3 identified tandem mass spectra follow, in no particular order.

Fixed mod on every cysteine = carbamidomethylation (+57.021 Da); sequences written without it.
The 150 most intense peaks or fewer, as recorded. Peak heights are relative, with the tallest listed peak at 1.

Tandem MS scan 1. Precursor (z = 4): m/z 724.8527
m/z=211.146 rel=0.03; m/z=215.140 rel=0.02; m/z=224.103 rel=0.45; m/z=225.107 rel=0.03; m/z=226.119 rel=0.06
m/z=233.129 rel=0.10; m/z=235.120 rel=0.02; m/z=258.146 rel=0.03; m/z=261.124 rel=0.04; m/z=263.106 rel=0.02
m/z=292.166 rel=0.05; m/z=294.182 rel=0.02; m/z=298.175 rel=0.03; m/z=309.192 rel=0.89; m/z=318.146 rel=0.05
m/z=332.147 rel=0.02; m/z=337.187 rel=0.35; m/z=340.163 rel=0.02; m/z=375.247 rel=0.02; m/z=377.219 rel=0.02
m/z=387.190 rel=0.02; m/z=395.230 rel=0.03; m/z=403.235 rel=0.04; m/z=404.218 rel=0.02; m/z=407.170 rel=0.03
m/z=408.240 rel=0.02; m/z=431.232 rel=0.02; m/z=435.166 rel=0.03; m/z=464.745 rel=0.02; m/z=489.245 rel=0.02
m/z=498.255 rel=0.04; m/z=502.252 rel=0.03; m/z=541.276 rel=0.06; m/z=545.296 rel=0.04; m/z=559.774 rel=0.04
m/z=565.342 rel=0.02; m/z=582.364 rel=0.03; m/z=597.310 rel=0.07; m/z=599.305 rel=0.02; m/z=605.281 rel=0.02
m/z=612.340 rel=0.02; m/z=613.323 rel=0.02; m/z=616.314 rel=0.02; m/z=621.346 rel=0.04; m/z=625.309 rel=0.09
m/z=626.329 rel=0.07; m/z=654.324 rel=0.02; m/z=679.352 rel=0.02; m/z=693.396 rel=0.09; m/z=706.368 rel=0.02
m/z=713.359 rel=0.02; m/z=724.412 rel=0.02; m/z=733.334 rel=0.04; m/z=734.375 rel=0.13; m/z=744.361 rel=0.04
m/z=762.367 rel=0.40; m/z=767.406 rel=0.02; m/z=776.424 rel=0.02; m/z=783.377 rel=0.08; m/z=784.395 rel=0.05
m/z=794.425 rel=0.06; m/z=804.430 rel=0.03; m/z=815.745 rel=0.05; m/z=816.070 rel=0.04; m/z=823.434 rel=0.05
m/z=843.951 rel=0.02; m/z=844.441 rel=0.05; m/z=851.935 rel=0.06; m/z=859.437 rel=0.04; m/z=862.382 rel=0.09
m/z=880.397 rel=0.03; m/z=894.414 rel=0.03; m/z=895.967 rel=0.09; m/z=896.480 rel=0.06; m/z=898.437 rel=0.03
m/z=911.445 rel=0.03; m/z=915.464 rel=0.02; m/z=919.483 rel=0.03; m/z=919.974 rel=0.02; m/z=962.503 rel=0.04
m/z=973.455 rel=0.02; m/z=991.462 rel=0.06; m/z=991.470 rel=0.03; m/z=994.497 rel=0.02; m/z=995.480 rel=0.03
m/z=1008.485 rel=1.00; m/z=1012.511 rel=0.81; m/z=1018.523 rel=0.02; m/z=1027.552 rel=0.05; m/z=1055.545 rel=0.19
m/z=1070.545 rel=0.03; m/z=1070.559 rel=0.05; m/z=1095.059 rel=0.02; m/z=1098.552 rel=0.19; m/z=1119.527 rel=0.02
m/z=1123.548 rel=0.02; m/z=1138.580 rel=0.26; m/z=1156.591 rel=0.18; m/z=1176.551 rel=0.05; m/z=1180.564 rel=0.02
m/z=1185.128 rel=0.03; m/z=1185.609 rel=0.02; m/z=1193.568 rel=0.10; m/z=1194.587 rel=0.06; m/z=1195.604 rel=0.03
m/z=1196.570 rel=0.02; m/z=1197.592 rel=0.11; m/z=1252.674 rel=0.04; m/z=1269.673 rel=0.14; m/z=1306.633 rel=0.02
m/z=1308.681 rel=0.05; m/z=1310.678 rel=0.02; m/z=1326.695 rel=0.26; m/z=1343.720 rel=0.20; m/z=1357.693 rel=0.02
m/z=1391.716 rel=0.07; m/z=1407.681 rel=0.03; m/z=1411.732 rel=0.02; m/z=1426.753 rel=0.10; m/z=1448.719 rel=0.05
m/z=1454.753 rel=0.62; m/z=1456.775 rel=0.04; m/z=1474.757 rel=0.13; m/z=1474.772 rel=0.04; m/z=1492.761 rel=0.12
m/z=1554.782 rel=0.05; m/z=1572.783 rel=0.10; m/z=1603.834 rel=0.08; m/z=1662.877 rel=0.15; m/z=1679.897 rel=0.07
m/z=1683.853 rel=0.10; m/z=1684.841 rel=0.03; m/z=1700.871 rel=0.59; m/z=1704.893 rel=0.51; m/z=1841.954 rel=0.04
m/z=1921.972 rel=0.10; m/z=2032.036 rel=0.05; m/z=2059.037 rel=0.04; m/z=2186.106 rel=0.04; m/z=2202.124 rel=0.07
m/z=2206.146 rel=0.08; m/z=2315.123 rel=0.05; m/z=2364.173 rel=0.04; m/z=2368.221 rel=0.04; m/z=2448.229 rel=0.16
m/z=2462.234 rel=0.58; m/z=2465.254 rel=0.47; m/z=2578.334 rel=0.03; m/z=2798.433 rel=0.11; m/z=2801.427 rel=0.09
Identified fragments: 1008.485 (y(8)), 1700.871 (y(15)), 2462.234 (y(22)), 224.103 (b(3)-H3PO4), 337.187 (b(4)-H3PO4), 1098.552 (b(11)-H3PO4), 1662.877 (b(17)-H3PO4), 1492.761 (b(15)-H3PO4), 1683.853 (y(15)-NH3), 1193.568 (y(10)), 895.967 (b(18)-H3PO4 2+), 625.309 (int. PYGLGH), 1603.834 (y(14)), 783.377 (y(6)), 2202.124 (y(20)), 1391.716 (b(14)-H3PO4), 597.310 (b(6)-H3PO4), 541.276 (y(4)), 991.462 (y(8)-NH3), 1176.551 (y(10)-NH3), 2032.036 (y(18)), 318.146 (int. PYG), 559.774 (y(9)-H2O 2+), 407.170 (a(4)), 911.445 (y(7)), 435.166 (b(4)), 225.107 (b(3)-H3PO4 iso1), 919.483 (y(16) 2+), 894.414 (y(7)-NH3), 298.175 (int. PVT), 395.230 (int. PPVT), 258.146 (y(2)-H2O), 1407.681 (y(12)), 767.406 (b(8)-H3PO4), 431.232 (int. IPYG), 605.281 (int. PQNQH), 1119.527 (y(9)-NH3), 294.182 (int. PPV), 404.218 (y(3)), 332.147 (int. GHH), 387.190 (y(3)-NH3), 613.323 (y(16) 3+), 340.163 (int. PQN), 1306.633 (y(11)), 654.324 (b(7)-H3PO4)
Peptide matches: {"GS[Phospho]PIPYGLGHHPPVTIGQPQNQHQEK": "99%"}
Theoretical neutral mass: 2895.3817 Da
Share of listed intensity explained: 36%
Protein: Probable helicase with zinc finger domain (HELZ, P42694)

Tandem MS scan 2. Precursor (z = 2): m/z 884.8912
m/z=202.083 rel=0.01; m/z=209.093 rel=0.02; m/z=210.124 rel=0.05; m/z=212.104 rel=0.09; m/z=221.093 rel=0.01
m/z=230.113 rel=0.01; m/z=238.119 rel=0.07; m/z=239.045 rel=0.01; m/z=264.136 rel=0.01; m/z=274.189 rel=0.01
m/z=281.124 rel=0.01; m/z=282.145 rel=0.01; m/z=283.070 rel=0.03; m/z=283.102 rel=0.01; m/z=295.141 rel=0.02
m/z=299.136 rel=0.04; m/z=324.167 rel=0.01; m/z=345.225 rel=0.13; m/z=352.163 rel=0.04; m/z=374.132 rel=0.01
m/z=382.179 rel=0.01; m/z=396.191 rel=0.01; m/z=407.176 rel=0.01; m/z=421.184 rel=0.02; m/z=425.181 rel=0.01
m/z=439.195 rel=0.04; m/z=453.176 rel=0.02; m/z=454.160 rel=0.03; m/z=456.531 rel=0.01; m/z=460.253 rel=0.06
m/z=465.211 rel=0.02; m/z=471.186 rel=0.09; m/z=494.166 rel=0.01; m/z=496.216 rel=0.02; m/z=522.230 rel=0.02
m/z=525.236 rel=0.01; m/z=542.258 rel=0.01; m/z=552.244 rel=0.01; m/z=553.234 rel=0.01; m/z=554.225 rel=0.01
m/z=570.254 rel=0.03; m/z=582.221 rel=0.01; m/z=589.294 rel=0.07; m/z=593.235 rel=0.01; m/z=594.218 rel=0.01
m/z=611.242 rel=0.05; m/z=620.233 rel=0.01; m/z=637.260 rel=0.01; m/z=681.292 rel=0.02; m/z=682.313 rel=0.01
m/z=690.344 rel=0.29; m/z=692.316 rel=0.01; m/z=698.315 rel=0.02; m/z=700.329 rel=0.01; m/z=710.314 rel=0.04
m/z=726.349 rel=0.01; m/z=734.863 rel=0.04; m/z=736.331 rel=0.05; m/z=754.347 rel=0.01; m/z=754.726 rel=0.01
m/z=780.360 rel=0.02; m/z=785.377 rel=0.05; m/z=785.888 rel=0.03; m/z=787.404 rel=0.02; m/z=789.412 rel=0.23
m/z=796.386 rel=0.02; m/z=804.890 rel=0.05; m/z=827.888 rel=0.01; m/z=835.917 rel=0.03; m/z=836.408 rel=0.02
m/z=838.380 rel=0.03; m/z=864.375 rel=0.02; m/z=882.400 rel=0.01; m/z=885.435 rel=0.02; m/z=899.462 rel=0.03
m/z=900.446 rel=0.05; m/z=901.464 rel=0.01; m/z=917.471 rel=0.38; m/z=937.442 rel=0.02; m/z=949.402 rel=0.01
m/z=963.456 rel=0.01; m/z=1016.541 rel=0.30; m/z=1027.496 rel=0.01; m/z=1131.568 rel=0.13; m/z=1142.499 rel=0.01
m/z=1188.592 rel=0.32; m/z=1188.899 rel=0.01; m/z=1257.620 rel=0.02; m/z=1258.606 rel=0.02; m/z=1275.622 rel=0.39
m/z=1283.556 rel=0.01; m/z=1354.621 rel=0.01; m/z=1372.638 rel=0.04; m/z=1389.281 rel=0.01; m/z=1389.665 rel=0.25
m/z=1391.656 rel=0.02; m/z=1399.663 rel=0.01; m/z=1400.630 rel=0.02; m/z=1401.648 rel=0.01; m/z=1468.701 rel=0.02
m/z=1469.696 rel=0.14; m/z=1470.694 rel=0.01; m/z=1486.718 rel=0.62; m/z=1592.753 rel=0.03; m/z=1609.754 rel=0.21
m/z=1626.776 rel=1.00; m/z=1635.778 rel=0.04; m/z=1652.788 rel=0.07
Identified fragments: 1486.718 (y(14)), 1275.622 (y(12)), 917.471 (y(8)), 1188.592 (y(11)), 1016.541 (y(9)), 690.344 (y(6)), 1389.665 (y(13)), 789.412 (y(7)), 1469.696 (y(14)-NH3), 345.225 (y(3)), 1131.568 (y(10)), 212.104 (int. PN), 471.186 (int. PNSGD), 589.294 (y(5)), 460.253 (y(4)), 785.377 (y(15)-H3PO4 2+), 900.446 (y(8)-NH3), 1372.638 (y(13)-NH3), 299.136 (int. PNS), 734.863 (y(14)-H2O 2+), 283.070 (b(2)), 899.462 (y(8)-H2O), 570.254 (int. PNSGDV), 1257.620 (y(12)-H2O), 1468.701 (y(14)-H2O), 1258.606 (y(12)-NH3), 396.191 (b(4)-H3PO4), 274.189 (y(2)), 281.124 (int. PNS-H2O), 374.132 (int. NSGD), 1470.694 (y(14)-NH3 iso1), 882.400 (b(9)-H3PO4), 282.145 (b(3)-H3PO4), 202.083 (int. NS), 494.166 (b(4))
Peptide matches: {"TT[Phospho]PNSGDVQVTEDAVR": "90%", "T[Phospho]TPNSGDVQVTEDAVR": "5%"}
The site of the modification is ambiguous.
Theoretical neutral mass: 1767.7676 Da
Share of listed intensity explained: 61%
Protein: General transcription factor IIF subunit 1 (GTF2F1, P35269)

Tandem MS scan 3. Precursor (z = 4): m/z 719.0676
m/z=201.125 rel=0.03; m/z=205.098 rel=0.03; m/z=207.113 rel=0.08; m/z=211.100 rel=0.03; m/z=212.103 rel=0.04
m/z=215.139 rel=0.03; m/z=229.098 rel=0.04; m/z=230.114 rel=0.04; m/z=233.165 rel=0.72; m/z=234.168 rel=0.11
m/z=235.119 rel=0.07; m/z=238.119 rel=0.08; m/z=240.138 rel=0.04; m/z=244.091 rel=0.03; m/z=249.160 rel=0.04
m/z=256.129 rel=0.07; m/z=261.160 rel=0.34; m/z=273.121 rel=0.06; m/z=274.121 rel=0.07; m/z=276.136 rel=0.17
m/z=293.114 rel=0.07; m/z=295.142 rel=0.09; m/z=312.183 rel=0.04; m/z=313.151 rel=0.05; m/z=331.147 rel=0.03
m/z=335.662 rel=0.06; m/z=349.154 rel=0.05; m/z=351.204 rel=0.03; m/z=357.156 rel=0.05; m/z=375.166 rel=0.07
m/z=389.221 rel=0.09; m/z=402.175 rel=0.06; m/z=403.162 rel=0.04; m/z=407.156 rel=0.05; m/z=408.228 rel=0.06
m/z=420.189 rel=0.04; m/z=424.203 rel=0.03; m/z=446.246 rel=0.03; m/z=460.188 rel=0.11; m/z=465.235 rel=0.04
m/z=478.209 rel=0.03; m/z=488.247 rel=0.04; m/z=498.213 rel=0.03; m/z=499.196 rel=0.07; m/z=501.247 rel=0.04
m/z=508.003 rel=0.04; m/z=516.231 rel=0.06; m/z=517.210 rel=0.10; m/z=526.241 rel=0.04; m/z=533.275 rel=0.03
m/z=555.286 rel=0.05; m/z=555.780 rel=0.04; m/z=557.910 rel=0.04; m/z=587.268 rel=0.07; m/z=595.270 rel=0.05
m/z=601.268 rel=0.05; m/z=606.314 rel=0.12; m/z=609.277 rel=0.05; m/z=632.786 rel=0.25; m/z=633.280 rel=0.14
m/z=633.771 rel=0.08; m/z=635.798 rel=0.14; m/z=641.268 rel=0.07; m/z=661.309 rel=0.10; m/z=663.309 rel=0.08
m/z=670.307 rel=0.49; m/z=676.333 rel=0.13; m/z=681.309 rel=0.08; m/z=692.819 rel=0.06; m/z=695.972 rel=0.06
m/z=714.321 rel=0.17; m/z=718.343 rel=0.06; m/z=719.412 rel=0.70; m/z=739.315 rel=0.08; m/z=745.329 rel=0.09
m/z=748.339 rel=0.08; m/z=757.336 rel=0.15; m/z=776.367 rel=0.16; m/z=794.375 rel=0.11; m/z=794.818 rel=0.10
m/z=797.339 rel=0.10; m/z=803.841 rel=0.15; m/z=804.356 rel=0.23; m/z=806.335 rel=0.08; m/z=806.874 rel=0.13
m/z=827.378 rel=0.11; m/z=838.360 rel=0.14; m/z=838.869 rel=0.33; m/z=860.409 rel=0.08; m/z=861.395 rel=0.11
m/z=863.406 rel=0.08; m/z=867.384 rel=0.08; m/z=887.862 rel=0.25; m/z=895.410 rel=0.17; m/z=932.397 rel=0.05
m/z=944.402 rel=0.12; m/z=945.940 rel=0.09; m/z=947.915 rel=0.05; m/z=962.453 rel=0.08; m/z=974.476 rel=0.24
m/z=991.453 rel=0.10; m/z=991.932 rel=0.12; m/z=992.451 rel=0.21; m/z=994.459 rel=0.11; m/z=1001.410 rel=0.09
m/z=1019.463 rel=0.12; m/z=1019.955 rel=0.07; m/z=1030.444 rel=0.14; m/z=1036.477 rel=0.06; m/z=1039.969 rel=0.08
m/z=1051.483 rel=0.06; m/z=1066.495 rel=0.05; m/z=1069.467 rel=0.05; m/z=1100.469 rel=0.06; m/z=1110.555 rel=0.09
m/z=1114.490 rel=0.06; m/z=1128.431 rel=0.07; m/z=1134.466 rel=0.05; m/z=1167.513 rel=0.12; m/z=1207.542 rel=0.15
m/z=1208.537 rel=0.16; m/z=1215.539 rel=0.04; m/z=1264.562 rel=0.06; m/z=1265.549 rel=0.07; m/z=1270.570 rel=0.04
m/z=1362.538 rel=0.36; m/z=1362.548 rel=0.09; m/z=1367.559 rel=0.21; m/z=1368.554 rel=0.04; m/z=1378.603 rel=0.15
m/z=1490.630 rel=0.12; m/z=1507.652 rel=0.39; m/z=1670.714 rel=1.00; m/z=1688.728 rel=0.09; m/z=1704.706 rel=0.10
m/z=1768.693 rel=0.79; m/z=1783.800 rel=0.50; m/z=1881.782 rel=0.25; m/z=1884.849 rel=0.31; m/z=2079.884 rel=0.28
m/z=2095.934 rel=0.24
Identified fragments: 1670.714 (y(13)-H3PO4), 1768.693 (y(13)), 233.165 (a(2)), 1783.800 (y(14)-H3PO4), 670.307 (y(5)), 1507.652 (y(12)-H3PO4), 1362.538 (y(10)), 261.160 (b(2)), 1884.849 (y(15)-H3PO4), 2079.884 (y(16)), 632.786 (y(10)-H3PO4 2+), 1881.782 (y(14)), 974.476 (b(10)-H2O), 2095.934 (y(18)-H3PO4), 276.136 (int. FQ), 776.367 (b(8)-H2O), 1378.603 (y(11)-H3PO4), 1030.444 (y(8)-H3PO4), 606.314 (y(5)-CH4SO), 1167.513 (y(9)-H3PO4), 991.932 (y(15) 2+), 794.375 (b(8)), 234.168 (a(2) iso1), 1704.706 (y(13)-CH4SO), 794.818 (y(12)-NH3 2+), 991.453 (y(16)-H3PO4 2+), 389.221 (b(3)), 945.940 (b(17)-H2O 2+), 238.119 (int. GPT-H2O), 663.309 (b(6)-NH3), 867.384 (y(7)-H3PO4), 256.129 (int. GPT), 293.114 (int. YE), 235.119 (int. PH), 1128.431 (y(8)), 335.662 (y(5) 2+), 718.343 (int. PTLYEN), 1264.562 (y(10)-H3PO4), 273.121 (int. QGS), 313.151 (int. GGPT), 932.397 (y(14)-H2O 2+), 407.156 (int. YEN), 349.154 (int. GSFG), 212.103 (int. NP), 312.183 (y(2)), 420.189 (int. FQGS), 526.241 (int. PHYQ), 230.114 (y(3) 2+), 533.275 (b(5)), 215.139 (int. TL), 205.098 (int. FG), 478.209 (int. ENPH), 446.246 (b(4)), 244.091 (int. EN)
Peptide matches: {"IFQGSFGGPTLYENPHYQS[Phospho]PNM[Oxidation]HR": "99%"}
Theoretical neutral mass: 2872.2429 Da
Share of listed intensity explained: 53%
Protein: Ribosome biogenesis protein BRX1 homolog (BRIX1, Q8TDN6)

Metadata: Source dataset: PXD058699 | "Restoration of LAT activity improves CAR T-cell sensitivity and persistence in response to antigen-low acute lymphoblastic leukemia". Taxonomy: Homo sapiens. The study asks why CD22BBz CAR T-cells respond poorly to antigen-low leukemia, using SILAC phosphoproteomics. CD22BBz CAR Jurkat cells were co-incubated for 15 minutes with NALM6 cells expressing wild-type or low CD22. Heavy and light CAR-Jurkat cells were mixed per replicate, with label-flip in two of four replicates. Peptides were produced with trypsin as the protease. Which instrument? Q Exactive HF-X. Fragment peaks have been charge-reduced to 1+ wherever their charge could be determined.